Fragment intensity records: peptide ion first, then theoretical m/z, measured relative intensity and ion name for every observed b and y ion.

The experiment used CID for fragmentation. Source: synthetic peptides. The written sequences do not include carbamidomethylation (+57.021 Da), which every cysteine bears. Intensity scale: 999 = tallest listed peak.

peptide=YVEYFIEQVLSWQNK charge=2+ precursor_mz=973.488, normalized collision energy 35
389.214 83 y3
392.182 21 b3
555.245 16 b4
566.293 1 y9++
575.294 237 y4
662.326 999 y5
696.370 2 y11++
702.313 41 b5
775.410 242 y6
777.901 27 y12++
815.397 85 b6
842.422 21 y13++
874.478 99 y7
891.957 19 y14++
944.440 125 b7
1002.537 98 y8
1072.499 81 b8
1131.579 177 y9
1171.567 333 b9
1244.663 98 y10
1284.651 775 b10
1371.683 164 b11
1391.732 90 y11
1554.795 59 y12
1557.762 64 b12
1683.838 21 y13
1685.821 74 b13
1782.906 3 y14
1799.864 34 b14

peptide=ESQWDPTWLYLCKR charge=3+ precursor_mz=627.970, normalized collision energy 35
175.119 1 y1
217.082 3 b2
232.126 1 y3++
288.668 3 y4++
303.214 1 y2
345.140 8 b3
370.200 8 y5++
426.742 14 y6++
463.245 3 y3
519.781 9 y7++
531.220 8 b4
570.305 6 y8++
576.329 2 y4
618.832 280 y9++
646.247 4 b5
676.345 999 y10++
739.392 2 y5
743.299 1 b6
769.385 928 y11++
833.414 57 y12++
844.347 1 b7
852.476 2 y6
876.930 9 y13++
1030.427 2 b8
1038.555 1 y7
1139.603 1 y8
1143.510 1 b9
1236.656 1 y9

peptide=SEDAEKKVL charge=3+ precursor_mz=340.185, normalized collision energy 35
132.102 17 y1
180.136 1 y3++
217.082 131 b2
231.170 9 y2
244.184 33 y4++
308.705 6 y5++
330.645 9 b6++
332.109 44 b3
344.224 32 y6++
359.265 10 y3
394.693 4 b7++
401.737 999 y7++
444.227 36 b8++
466.258 269 y8++
487.360 19 y4
532.189 5 b5
616.403 5 y5
660.284 1 b6
687.440 1 y6
788.378 1 b7
802.467 1 y7

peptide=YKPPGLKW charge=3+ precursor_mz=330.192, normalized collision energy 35
167.100 4 y2++
195.113 5 b3++
205.097 43 y1
223.642 43 y3++
243.639 5 b4++
252.152 14 y4++
272.150 20 b5++
292.166 73 b2
300.679 86 y5++
328.692 1 b6++
333.192 14 y2
349.205 395 y6++
389.218 23 b3
392.739 13 b7++
413.253 999 y7++
446.276 124 y3
486.271 9 b4
503.298 218 y4
543.293 11 b5
600.350 50 y5
656.377 4 b6
697.403 17 y6

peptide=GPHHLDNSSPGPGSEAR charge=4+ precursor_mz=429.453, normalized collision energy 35
155.081 9 b2
175.119 2 y1
188.103 1 y3++
215.103 1 b4++
231.619 19 y4++
246.156 42 y2
260.130 1 y5++
271.645 3 b5++
292.140 1 b3
308.656 419 y6++
315.811 3 b9+++
329.159 22 b6++
337.167 9 y7++
348.162 25 b10+++
367.169 136 b11+++
375.199 36 y3
385.693 91 y8++
386.180 91 b7++
399.520 95 b12+++
418.527 243 b13+++
429.696 1 b8++
447.537 56 b14+++
462.231 96 y4
472.725 2 y10++
473.212 257 b9++
475.224 5 y14+++
490.552 16 b15+++
514.231 1 b16+++
519.252 141 y5
521.739 19 b10++
529.747 1 y11++
542.283 24 b5
550.249 999 b11++
553.261 2 y16+++
616.305 45 y6
627.286 40 b13++
657.310 2 b6
670.803 6 b14++
673.326 14 y7
735.324 1 b15++
770.379 3 y8
770.842 3 b16++
771.353 2 b7
857.411 1 y9
858.385 3 b8
945.417 7 b9

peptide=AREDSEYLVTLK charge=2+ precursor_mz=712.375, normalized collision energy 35
228.146 32 b2
260.197 145 y2
357.188 44 b3
361.245 414 y3
426.180 898 b7++
433.255 26 y7++
460.313 155 y4
472.215 421 b4
476.771 43 y8++
482.722 211 b8++
532.256 144 b9++
534.285 75 y9++
559.247 65 b5
573.397 352 y5
582.780 378 b10++
639.322 106 b11++
676.856 138 y11++
688.290 313 b6
736.460 148 y6
851.353 557 b7
865.503 49 y7
952.535 377 y8
964.437 689 b8
1063.505 999 b9
1067.562 48 y9
1164.553 552 b10
1196.604 102 y10
1277.637 430 b11

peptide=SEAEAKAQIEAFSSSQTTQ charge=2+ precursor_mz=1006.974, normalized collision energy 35
288.119 5 b3
349.172 49 y3
417.162 36 b4
477.230 38 y4
488.199 92 b5
529.262 36 b10++
564.262 119 y5
616.294 90 b6
638.314 11 b12++
651.294 138 y6
687.331 165 b7
725.346 23 b14++
738.326 533 y7
763.378 40 y14++
798.897 100 y15++
815.389 386 b8
832.892 69 b16++
863.418 98 y16++
883.416 238 b17++
885.395 534 y8
898.937 250 y17++
928.473 832 b9
933.939 343 b18++
956.432 441 y9
963.458 157 y18++
1057.516 515 b10
1085.475 545 y10
1128.553 541 b11
1198.559 234 y11
1275.622 999 b12
1326.617 106 y12
1362.654 245 b13
1397.654 140 y13
1449.686 153 b14
1525.749 86 y14
1536.718 80 b15
1596.786 55 y15
1664.776 157 b16
1725.829 6 y16
1765.824 81 b17
1796.866 2 y17
1866.872 9 b18

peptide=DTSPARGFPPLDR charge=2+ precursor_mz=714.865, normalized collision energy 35
217.082 1 b2
290.146 4 y2
304.114 1 b3
314.656 1 b6++
343.167 1 b7++
403.230 2 y3
416.701 1 b8++
472.204 1 b5
479.267 2 y8++
500.283 10 y4
514.785 4 y9++
563.312 31 y10++
570.296 3 b11++
597.336 59 y5
606.828 24 y11++
628.305 22 b6
657.352 999 y12++
685.326 14 b7
744.404 13 y6
801.425 44 y7
832.395 51 b8
929.448 5 b9
957.526 1 y8
1026.500 2 b10
1028.564 1 y9
1125.616 1 y10
1139.584 46 b11
1212.648 1 y11
1254.611 132 b12

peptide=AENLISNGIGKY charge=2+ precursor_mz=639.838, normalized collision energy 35
182.081 25 y1
201.087 53 b2
310.176 98 y2
315.130 173 b3
326.177 8 y6++
367.198 450 y3
426.235 9 y8++
428.214 404 b4
480.282 77 y4
537.303 154 y5
539.798 107 y10++
541.298 792 b5
549.301 250 b11++
604.320 23 y11++
628.330 98 b6
651.346 168 y6
738.378 999 y7
742.373 54 b7
799.394 53 b8
851.462 549 y8
912.479 384 b9
964.546 77 y9
969.500 118 b10
1078.589 160 y10
1097.595 192 b11

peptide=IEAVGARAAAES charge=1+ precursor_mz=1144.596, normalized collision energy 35
377.167 2 y4
413.239 8 b4
448.204 2 y5
470.261 4 b5
541.298 11 b6
604.305 16 y6
675.342 15 y7
697.399 136 b7
732.363 30 y8
768.436 30 b8
831.432 31 y9
839.473 32 b9
902.469 999 y10
910.510 100 b10
1031.512 16 y11
1039.553 864 b11